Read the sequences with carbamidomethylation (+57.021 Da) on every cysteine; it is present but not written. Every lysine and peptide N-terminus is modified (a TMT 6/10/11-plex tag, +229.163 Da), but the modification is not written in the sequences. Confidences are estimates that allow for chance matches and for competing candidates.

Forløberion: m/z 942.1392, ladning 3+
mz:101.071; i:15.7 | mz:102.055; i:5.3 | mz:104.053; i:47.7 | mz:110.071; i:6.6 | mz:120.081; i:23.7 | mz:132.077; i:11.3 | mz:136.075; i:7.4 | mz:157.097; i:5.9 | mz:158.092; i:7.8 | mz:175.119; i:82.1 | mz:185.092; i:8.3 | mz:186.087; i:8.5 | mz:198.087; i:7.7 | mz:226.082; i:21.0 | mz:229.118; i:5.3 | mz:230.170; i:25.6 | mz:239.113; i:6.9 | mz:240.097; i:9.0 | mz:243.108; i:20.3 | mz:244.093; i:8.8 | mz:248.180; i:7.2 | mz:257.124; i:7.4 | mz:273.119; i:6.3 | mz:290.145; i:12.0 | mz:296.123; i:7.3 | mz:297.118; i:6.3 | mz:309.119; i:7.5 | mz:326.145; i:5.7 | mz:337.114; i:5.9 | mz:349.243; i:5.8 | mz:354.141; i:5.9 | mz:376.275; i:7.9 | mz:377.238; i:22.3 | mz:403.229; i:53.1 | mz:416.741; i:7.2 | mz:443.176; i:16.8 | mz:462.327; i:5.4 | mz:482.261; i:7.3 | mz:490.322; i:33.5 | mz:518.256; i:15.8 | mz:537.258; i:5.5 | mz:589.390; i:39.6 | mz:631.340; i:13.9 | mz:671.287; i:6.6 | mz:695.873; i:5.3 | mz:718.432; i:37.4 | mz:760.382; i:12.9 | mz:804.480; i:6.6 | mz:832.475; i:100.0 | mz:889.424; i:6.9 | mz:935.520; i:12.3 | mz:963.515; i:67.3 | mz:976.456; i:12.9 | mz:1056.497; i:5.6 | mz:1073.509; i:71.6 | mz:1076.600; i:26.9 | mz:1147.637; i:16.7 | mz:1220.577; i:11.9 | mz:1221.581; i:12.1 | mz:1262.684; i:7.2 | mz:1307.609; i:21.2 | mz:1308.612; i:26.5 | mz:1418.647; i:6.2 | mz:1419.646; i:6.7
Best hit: FLVENMLANQQSFPSEEIDLDR (near certain)
Chemical formula: C121[13C]4H195N30[15N]O41S; Calculated mass: 2823.3952 Da; Cleavages seen: 19 of 21; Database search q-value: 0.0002; Protein: Ras-related protein Rab-32 (Rab32, Q9CZE3); Position in protein: 185-206; Taxon: Mus musculus; Order taken from the database: N9-Q11
Ions assigned:
mz:101.071; i:15.7; annotation:immonium Q | mz:102.055; i:5.3; annotation:immonium E | mz:104.053; i:47.7; annotation:immonium M | mz:110.071; i:6.6; annotation:? | mz:120.081; i:23.7; annotation:immonium F | mz:132.077; i:11.3; annotation:? | mz:136.075; i:7.4; annotation:? | mz:157.097; i:5.9; annotation:internal PS-CO | mz:158.092; i:7.8; annotation:y1-NH3 | mz:175.119; i:82.1; annotation:y1 | mz:185.092; i:8.3; annotation:internal PS | mz:186.087; i:8.5; annotation:internal AN | mz:198.087; i:7.7; annotation:? | mz:226.082; i:21.0; annotation:internal EN-H2O | mz:229.118; i:5.3; annotation:internal VE | mz:230.170; i:25.6; annotation:cleaved tag | mz:239.113; i:6.9; annotation:? | mz:240.097; i:9.0; annotation:? | mz:243.108; i:20.3; annotation:internal NQ | mz:244.093; i:8.8; annotation:internal EN | mz:248.180; i:7.2; annotation:? | mz:257.124; i:7.4; annotation:internal QQ | mz:273.119; i:6.3; annotation:y2-NH3 | mz:290.145; i:12.0; annotation:y2 | mz:296.123; i:7.3; annotation:? | mz:297.118; i:6.3; annotation:? | mz:309.119; i:7.5; annotation:? | mz:326.145; i:5.7; annotation:? | mz:337.114; i:5.9; annotation:? | mz:349.243; i:5.8; annotation:a1 | mz:354.141; i:5.9; annotation:? | mz:376.275; i:7.9; annotation:? | mz:377.238; i:22.3; annotation:b1 | mz:403.229; i:53.1; annotation:y3 | mz:416.741; i:7.2; annotation:? | mz:443.176; i:16.8; annotation:internal PSEE | mz:462.327; i:5.4; annotation:a2 | mz:482.261; i:7.3; annotation:? | mz:490.322; i:33.5; annotation:b2 | mz:518.256; i:15.8; annotation:y4 | mz:537.258; i:5.5; annotation:y9++ | mz:589.390; i:39.6; annotation:b3 | mz:631.340; i:13.9; annotation:y5 | mz:671.287; i:6.6; annotation:internal PSEEID | mz:695.873; i:5.3; annotation:? | mz:718.432; i:37.4; annotation:b4 | mz:760.382; i:12.9; annotation:y6 | mz:804.480; i:6.6; annotation:a5 | mz:832.475; i:100.0; annotation:b5 | mz:889.424; i:6.9; annotation:y7 | mz:935.520; i:12.3; annotation:a6 | mz:963.515; i:67.3; annotation:b6 | mz:976.456; i:12.9; annotation:y8 | mz:1056.497; i:5.6; annotation:? | mz:1073.509; i:71.6; annotation:y9 | mz:1076.600; i:26.9; annotation:b7 | mz:1147.637; i:16.7; annotation:b8 | mz:1220.577; i:11.9; annotation:y10 | mz:1221.581; i:12.1; annotation:y10 iso1 | mz:1262.684; i:7.2; annotation:? | mz:1307.609; i:21.2; annotation:y11 | mz:1308.612; i:26.5; annotation:y11 iso1 | mz:1418.647; i:6.2; annotation:y12-NH3 | mz:1419.646; i:6.7; annotation:y12-NH3 iso1

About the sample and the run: The sample was sourced from Mus musculus. The protein sample was treated with trypsin for digestion. MS2 spectra: HCD, acquired on Q Exactive.